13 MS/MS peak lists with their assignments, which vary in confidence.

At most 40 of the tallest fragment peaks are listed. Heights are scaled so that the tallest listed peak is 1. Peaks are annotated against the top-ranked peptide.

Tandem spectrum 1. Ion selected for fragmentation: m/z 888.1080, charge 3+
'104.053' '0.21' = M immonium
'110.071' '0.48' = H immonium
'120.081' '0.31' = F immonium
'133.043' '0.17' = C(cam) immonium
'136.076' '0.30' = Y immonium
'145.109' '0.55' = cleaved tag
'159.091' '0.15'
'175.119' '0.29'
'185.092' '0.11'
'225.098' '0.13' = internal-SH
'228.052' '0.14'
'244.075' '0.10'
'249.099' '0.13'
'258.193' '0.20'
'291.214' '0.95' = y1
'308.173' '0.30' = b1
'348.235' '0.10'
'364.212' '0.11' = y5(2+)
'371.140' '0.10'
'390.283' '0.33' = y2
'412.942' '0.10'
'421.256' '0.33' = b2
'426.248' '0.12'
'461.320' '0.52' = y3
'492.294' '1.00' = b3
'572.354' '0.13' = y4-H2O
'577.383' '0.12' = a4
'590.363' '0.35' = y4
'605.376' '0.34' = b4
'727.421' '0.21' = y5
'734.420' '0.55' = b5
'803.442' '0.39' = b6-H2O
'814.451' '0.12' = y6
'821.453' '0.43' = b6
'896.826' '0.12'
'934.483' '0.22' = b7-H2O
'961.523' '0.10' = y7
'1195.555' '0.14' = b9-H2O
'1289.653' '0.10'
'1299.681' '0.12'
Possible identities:
- (itraq4)-YLALESMC(cam)TLASSEFSHEAVK(itraq4) picked at isotope +1 (confidence 99%)

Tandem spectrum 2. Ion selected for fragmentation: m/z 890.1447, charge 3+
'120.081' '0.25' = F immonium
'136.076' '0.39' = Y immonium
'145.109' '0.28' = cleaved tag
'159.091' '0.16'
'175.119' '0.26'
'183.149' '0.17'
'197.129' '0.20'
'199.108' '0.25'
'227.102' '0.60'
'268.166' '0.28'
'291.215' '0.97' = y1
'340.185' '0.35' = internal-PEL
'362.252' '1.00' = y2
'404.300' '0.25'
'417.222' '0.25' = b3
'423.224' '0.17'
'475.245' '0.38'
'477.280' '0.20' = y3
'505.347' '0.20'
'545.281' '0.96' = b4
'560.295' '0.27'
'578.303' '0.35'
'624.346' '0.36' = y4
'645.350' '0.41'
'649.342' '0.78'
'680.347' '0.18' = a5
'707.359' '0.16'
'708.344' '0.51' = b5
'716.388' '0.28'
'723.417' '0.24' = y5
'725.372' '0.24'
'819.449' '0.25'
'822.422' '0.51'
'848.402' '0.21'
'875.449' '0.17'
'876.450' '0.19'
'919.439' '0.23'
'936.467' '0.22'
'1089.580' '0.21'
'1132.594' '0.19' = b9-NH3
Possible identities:
- (itraq4)-GSQQYRALTVPELTQQ(deam)VFDAK(itraq4) (confidence 30%)
- (itraq4)-GSQQYRALTVPELTQ(deam)QVFDAK(itraq4) (confidence 25%)
- (itraq4)-GSQQYRALTVPELTQQVFDAK(itraq4) picked at isotope +1 (confidence 20%)
- (itraq4)-GSQQ(deam)YRALTVPELTQQVFDAK(itraq4) (confidence 15%)
Deamidation and a 13C precursor both add about 1 Da.

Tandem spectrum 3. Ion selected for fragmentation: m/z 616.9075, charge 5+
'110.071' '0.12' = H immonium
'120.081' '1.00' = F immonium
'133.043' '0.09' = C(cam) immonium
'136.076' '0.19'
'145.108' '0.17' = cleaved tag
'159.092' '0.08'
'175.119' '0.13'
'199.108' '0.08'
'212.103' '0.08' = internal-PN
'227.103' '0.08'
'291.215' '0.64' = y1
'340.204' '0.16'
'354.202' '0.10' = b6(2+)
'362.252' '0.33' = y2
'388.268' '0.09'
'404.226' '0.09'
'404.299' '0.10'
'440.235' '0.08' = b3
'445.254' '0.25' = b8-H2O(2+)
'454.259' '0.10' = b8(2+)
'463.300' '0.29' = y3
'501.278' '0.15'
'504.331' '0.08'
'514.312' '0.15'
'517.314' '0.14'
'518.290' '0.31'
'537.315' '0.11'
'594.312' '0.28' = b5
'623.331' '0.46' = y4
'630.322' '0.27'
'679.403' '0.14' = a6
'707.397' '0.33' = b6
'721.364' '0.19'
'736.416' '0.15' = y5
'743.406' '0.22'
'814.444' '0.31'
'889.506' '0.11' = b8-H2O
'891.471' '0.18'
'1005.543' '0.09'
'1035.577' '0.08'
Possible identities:
- (itraq4)-HTGPGILSMANAGPNTN(deam)GSQFFIC(cam)TAK(itraq4) (confidence 60%)
- (itraq4)-HTGPGILSMAN(deam)AGPNTNGSQFFIC(cam)TAK(itraq4) (confidence 15%)
- (itraq4)-HTGPGILSMANAGPN(deam)TNGSQFFIC(cam)TAK(itraq4) (confidence 10%)

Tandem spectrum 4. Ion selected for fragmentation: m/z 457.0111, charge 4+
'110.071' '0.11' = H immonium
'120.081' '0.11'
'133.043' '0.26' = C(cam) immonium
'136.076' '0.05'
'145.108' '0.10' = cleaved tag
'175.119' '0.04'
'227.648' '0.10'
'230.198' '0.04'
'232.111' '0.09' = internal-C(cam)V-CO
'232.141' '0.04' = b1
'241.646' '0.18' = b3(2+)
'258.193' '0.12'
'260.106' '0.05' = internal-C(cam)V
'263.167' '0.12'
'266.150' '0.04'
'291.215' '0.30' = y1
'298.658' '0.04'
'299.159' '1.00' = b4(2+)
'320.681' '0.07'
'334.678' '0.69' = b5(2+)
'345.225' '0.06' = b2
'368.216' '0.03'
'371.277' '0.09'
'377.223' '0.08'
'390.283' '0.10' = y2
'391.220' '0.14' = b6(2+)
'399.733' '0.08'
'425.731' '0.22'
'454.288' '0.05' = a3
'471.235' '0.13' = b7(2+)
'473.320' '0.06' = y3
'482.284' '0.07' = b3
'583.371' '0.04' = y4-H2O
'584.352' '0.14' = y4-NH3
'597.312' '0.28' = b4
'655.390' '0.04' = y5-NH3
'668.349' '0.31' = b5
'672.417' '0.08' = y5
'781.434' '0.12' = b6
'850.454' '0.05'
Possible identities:
- (itraq4)-SLHDALC(cam)VLAQT(-h2o)VK(itraq4) (confidence 90%)
Precursor error: -1.0 ppm

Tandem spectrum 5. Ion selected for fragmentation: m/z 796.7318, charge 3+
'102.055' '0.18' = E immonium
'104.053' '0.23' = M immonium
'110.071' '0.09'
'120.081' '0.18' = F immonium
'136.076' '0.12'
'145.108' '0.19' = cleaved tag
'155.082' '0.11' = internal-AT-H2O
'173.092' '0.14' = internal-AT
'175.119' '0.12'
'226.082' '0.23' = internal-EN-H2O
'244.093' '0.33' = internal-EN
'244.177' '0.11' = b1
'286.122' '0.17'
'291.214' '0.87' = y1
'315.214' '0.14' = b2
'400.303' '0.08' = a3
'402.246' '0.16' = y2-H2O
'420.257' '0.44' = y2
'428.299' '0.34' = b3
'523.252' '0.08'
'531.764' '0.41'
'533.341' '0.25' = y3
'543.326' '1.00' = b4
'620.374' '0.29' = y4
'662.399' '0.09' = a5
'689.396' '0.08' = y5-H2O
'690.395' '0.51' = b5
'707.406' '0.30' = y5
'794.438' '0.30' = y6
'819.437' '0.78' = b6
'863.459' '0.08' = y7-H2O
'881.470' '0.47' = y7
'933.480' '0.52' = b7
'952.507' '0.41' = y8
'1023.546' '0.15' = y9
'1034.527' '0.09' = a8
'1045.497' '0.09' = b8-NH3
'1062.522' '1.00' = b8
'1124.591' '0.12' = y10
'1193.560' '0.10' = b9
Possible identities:
- (itraq4)-VALDFENEMATAASSSSLEK(itraq4) (confidence 99%)
Precursor error: -1.4 ppm

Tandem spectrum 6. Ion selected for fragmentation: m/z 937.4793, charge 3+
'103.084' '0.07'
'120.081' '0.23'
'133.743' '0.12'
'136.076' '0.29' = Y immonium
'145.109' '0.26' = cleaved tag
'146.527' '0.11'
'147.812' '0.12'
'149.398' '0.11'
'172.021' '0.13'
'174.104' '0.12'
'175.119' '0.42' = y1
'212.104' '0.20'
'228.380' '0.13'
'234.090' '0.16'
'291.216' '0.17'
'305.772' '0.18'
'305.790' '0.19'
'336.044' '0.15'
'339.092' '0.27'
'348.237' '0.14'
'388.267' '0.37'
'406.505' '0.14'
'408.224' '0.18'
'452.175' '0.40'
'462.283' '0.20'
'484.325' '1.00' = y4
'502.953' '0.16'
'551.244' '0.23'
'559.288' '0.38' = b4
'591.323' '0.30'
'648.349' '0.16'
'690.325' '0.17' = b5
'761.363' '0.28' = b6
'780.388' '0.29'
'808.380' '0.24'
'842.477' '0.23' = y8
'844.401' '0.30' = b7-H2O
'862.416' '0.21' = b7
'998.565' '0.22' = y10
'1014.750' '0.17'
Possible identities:
- (itraq4)-LEGDMATIQVYEETSGVSVGDPVLR picked at isotope +1 (confidence 90%)

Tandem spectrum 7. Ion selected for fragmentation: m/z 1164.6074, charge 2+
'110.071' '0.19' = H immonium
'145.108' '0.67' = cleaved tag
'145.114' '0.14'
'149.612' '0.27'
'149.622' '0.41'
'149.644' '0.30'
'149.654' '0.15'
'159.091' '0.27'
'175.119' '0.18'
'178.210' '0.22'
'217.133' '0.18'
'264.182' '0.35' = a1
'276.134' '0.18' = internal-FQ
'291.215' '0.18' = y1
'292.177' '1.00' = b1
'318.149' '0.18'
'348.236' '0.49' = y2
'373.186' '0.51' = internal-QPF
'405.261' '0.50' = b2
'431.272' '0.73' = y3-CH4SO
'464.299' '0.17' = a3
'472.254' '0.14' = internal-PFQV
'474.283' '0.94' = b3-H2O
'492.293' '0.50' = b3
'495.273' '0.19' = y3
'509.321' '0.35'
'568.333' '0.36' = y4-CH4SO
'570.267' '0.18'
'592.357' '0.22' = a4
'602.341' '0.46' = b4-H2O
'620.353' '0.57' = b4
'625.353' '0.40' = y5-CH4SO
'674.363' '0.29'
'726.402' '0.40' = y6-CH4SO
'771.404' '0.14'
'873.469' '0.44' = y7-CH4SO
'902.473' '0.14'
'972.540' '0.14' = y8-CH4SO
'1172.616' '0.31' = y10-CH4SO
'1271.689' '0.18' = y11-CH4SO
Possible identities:
- (itraq4)-FLSQPFQVAEVFTGHM(ox)GK(itraq4) picked at isotope +1 (confidence 90%)

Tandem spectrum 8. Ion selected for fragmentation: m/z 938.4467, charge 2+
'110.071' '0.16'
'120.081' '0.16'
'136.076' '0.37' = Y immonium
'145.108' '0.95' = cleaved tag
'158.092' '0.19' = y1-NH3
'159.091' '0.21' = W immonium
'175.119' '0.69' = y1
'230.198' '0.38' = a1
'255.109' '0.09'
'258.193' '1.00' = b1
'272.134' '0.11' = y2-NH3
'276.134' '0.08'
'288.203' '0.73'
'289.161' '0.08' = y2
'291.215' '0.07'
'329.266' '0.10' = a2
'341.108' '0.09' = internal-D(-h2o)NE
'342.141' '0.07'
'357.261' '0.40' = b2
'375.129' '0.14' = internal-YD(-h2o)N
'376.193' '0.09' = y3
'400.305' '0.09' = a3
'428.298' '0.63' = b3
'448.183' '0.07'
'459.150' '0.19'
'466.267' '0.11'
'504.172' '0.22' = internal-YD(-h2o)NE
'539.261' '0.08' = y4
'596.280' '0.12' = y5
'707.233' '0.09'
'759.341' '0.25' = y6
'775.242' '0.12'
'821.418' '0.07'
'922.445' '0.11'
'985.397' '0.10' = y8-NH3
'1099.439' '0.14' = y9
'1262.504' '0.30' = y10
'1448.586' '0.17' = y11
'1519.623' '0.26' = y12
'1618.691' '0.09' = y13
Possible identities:
- (itraq4)-LVAWYD(-h2o)NEYGYSNR (confidence 85%)
Precursor error: +4.2 ppm

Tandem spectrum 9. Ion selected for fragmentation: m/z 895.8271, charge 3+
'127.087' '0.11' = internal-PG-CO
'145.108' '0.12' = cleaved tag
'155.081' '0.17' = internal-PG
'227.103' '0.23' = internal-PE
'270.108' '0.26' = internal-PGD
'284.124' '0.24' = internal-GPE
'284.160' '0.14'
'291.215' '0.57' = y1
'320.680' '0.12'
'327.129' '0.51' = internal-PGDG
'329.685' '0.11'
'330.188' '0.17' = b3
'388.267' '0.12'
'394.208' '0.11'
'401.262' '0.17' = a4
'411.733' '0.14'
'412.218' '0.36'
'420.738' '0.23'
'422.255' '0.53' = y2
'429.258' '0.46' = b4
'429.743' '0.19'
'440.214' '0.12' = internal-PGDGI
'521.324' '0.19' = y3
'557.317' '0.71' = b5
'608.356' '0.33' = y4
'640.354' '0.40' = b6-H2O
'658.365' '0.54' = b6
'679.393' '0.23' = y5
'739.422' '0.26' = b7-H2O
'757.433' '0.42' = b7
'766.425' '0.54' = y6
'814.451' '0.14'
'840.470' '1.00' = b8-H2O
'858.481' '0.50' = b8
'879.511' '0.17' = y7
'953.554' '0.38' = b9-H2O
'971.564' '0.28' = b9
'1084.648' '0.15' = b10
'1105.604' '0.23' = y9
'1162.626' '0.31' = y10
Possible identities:
- (itraq4)-AGGVQTVTLIPGDGIGPEISASVMK(itraq4) (confidence 99%)
Precursor error: -2.5 ppm

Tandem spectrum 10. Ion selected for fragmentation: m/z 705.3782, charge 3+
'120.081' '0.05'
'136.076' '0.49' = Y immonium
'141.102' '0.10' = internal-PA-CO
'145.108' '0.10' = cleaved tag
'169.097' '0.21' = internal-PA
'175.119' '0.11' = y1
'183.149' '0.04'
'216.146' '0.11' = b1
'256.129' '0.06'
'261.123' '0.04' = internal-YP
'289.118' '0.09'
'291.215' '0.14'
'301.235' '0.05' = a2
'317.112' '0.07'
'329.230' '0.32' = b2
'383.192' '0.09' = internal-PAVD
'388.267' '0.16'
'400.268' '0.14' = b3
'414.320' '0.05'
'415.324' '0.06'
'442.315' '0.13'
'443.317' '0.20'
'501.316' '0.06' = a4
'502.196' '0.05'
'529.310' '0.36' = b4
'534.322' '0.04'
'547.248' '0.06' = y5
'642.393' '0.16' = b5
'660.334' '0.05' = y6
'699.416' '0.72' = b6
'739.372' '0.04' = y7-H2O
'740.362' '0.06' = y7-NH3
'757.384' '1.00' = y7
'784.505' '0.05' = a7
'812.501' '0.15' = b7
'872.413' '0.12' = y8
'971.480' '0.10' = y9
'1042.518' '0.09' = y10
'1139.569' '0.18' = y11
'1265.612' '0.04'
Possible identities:
- (itraq4)-AIAELGIYPAVDPLDST(-h2o)SR (confidence 25%)
- (itraq4)-AIAELGIYPAVDPLD(-h2o)STSR (confidence 25%)
- (itraq4)-AIAELGIYPAVDPLDSTS(-h2o)R (confidence 20%)
- (itraq4)-AIAELGIYPAVDPLDS(-h2o)TSR (confidence 20%)
The site of the modification is ambiguous.

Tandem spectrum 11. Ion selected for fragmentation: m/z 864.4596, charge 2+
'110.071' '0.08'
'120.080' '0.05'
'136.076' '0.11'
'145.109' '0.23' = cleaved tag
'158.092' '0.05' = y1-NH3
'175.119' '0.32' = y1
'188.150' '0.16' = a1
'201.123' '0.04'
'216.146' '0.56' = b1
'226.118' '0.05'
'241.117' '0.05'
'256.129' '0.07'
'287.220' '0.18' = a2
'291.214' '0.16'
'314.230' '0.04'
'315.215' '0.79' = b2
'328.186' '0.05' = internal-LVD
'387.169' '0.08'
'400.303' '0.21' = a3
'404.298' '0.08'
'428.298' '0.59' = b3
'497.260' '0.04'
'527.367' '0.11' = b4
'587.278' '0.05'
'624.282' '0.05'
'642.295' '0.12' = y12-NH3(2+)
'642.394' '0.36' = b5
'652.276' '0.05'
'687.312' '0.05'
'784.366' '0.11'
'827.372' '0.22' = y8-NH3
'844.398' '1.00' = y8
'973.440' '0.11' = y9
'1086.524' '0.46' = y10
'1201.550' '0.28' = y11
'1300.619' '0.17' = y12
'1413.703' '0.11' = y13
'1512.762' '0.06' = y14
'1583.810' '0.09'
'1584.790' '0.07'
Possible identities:
- (itraq4)-AVLVDLEPGT(-h2o)MDSVR (confidence 30%)
- (itraq4)-AVLVDLEPGTMD(-h2o)SVR (confidence 30%)
- (itraq4)-AVLVDLEPGTMDS(-h2o)VR (confidence 25%)
The site of the modification is ambiguous.

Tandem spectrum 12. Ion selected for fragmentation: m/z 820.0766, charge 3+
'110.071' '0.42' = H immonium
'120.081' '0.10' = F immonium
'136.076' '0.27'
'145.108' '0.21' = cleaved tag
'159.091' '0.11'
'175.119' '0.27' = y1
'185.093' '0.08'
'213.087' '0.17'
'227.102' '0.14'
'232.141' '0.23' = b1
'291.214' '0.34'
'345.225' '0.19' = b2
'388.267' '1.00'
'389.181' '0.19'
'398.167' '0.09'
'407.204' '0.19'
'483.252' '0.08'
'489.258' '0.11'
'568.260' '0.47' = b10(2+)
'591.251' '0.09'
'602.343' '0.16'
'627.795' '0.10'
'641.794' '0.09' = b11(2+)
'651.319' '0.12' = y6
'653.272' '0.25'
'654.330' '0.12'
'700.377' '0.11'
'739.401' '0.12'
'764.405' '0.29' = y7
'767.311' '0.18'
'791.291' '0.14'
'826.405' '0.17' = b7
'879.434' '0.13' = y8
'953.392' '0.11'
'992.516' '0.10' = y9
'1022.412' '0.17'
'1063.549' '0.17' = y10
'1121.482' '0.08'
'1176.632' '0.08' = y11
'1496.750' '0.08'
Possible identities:
- (itraq4)-SIPDGT(-h2o)EHGDFLALDLGGTNFR (confidence 35%)
- (itraq4)-SIPD(-h2o)GTEHGDFLALDLGGTNFR (confidence 30%)
- (itraq4)-SIPDGTE(-h2o)HGDFLALDLGGTNFR (confidence 10%)
- (itraq4)-SIPDGTEHGD(-h2o)FLALDLGGTNFR (confidence 10%)
The site of the modification is ambiguous.

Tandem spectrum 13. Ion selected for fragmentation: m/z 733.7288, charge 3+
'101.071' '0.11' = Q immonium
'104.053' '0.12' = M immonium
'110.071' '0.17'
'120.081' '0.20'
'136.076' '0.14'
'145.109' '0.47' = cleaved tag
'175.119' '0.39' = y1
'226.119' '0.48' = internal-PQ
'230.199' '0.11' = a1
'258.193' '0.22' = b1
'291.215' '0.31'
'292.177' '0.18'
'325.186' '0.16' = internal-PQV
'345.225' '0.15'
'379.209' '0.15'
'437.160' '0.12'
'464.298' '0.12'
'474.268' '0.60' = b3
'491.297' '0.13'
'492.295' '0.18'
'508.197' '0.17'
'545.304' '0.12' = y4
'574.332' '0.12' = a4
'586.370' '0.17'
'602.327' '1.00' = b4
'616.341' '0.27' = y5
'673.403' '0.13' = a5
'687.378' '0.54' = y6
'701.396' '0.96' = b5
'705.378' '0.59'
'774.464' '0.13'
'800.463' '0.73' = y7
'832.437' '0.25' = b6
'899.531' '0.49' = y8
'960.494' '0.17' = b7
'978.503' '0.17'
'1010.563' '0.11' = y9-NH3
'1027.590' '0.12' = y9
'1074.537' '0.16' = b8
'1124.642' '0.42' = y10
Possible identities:
- (itraq4)-LTDQVMQNPQVLAALQER picked at isotope +1 (confidence 99%)

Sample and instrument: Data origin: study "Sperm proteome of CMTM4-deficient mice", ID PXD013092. The biological source of the sample is Mus musculus. Conditions of this sample: material: sperm; itraq mix: Cmtm4 knockout and wild type. The protease here was trypsin. The experiment used Q Exactive as its mass spectrometer.